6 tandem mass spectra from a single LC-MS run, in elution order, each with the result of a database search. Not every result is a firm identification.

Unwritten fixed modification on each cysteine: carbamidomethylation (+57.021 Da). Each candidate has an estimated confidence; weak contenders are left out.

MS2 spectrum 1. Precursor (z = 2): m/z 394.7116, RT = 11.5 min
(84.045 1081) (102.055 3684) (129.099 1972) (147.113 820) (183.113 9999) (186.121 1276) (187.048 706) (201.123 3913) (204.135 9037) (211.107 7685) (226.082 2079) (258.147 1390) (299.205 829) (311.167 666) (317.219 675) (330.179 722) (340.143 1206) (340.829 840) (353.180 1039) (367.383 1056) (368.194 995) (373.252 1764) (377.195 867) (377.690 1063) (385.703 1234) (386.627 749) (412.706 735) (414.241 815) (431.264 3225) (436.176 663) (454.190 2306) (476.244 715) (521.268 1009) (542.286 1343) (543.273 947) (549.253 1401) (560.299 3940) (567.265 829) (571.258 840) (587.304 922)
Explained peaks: immonium E-H2O at 84.045, immonium E at 102.055, y(1)+ at 147.113, a(2)+ at 201.123, y(2)+ at 204.135, b(2)-H2O+ at 211.107, y(3)-H2O+ at 299.205, y(3)+ at 317.219, p-H2O++ at 385.703, y(4)-NH3+ at 414.241, y(4)+ at 431.264, b(4)-H2O+ at 454.190, y(5)-H2O+ at 542.286, y(5)-NH3+ at 543.273, y(5)+ at 560.299
Top candidate: VEENIGK [high, 95%]

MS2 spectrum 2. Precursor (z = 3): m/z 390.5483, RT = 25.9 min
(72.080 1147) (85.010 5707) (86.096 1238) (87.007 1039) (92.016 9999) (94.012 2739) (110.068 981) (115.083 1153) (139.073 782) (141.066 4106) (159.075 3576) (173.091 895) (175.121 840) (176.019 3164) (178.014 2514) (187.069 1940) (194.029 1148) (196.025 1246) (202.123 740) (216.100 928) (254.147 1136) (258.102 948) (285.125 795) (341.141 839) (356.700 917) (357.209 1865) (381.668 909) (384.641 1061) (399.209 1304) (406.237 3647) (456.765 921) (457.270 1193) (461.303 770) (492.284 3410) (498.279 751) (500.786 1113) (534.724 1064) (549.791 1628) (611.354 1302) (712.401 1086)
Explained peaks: immonium V at 72.080, immonium L/I at 86.096, immonium H at 110.068, a(2)+ at 159.075, y(1)+ at 175.121, b(2)+ at 187.069, b(3)+ at 258.102, b(4)-H2O+ at 341.141, y(6)++ at 356.700, y(3)+ at 399.209, y(7)++ at 406.237, y(8)++ at 456.765, y(9)++ at 492.284, y(4)+ at 498.279, y(10)++ at 549.791, y(5)+ at 611.354, y(6)+ at 712.401
Top candidate: ADATVTIVHSR [very high, 99%]

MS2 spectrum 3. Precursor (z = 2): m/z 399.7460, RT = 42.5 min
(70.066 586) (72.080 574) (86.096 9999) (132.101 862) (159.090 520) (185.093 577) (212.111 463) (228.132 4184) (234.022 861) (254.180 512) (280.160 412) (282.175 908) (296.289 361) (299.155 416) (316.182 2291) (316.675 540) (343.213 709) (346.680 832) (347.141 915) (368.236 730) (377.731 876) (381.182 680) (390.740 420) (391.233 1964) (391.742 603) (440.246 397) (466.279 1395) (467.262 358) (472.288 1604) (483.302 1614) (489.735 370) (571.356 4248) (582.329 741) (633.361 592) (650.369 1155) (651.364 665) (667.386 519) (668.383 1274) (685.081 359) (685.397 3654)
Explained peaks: immonium P at 70.066, immonium V at 72.080, immonium L/I at 86.096, y(1)+ at 132.101, int(PS) at 185.093, b(2)+ at 228.132, y(3)+ at 316.182, p-H2O++ at 390.740, p-NH3++ at 391.233, b(4)-NH3+ at 466.279, y(4)+ at 472.288, b(4)+ at 483.302, y(5)+ at 571.356, b(6)-NH3+ at 650.369, b(6)+ at 667.386, y(6)-NH3+ at 668.383, y(6)+ at 685.397
Top candidate: LNVRPSI [very high, 99%]

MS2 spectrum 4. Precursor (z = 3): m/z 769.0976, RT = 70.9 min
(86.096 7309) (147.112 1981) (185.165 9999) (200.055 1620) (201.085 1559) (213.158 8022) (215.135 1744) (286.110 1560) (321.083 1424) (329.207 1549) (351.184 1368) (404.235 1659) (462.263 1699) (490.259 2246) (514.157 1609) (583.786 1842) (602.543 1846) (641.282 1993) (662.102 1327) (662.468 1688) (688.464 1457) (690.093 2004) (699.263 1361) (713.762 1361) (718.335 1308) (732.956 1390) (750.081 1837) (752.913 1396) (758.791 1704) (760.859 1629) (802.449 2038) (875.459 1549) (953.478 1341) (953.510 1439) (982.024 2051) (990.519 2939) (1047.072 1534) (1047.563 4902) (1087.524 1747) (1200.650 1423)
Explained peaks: immonium L/I at 86.096, y(1)+ at 147.112, a(2)+ at 185.165, b(2)+ at 213.158, y(7)+ at 802.449, y(18)-NH3++ at 953.510, y(19)-NH3++ at 982.024, y(19)++ at 990.519, y(20)++ at 1047.072, y(11)+ at 1200.650
Top candidate: VILGSVSNHVVNNGLCPVTVVK [low, 60%]

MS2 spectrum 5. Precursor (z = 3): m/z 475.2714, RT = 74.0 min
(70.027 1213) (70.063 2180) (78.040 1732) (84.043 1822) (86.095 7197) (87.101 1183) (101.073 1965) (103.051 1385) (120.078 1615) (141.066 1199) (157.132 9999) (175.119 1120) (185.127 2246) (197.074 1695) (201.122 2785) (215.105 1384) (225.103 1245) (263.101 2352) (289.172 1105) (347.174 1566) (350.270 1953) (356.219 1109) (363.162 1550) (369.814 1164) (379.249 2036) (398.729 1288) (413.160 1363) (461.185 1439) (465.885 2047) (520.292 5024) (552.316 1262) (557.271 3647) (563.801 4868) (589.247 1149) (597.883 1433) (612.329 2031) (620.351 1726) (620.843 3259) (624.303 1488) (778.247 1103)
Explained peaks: immonium P at 70.063, immonium L/I at 86.095, immonium F at 120.078, a(2)+ at 157.132, y(1)+ at 175.119, b(2)+ at 185.127, int(LS) at 201.122, y(6)-NH3++ at 398.729, y(8)++ at 520.292, y(9)++ at 563.801, y(10)++ at 620.351
Top candidate: AILSPEQFHILR [very low, 35%]

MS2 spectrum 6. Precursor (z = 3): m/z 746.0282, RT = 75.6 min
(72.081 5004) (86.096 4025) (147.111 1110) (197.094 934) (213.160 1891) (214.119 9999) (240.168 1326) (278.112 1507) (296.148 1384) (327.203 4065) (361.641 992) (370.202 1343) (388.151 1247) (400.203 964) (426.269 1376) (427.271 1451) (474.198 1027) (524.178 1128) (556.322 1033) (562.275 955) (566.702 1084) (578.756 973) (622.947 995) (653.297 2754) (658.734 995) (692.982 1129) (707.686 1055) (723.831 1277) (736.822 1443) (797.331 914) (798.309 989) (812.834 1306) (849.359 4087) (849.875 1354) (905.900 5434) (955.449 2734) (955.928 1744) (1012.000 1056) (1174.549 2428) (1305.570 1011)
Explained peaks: immonium V at 72.081, immonium L/I at 86.096, b(2)-NH3+ at 197.094, int(IV) at 213.160, b(2)+ at 214.119, int(NY) at 278.112, b(3)+ at 327.203, b(4)+ at 426.269, int(NYDM) at 524.178, y(11)++ at 653.297, y(14)++ at 849.359, y(15)++ at 905.900, y(16)++ at 955.449, y(17)++ at 1012.000, y(10)+ at 1174.549, y(11)+ at 1305.570
Top candidate: VNIVINYDMPDSADTYLHR [high, 90%]

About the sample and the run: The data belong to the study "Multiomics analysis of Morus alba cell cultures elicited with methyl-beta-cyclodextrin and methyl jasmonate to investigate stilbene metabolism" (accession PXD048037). Organism(s): Morus alba. Morus alba cell suspension cultures were elicited with methyl-beta-cyclodextrin plus methyl jasmonate to study stilbene biosynthesis. Elicited and control cultures were sampled over a time course, and label-free proteomics was run at 24, 48 and 72 hours alongside RNA-seq used to reannotate the genome. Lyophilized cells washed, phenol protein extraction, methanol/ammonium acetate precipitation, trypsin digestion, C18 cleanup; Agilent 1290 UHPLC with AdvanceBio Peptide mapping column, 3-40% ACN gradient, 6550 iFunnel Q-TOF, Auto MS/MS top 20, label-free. Recorded for this sample: material: suspension culture cells; extract: total protein, phenol extraction, tryptic digest. The digestion used trypsin. Peptides were fragmented with CID and the spectra were recorded on 6550 iFunnel Q-TOF LC/MS.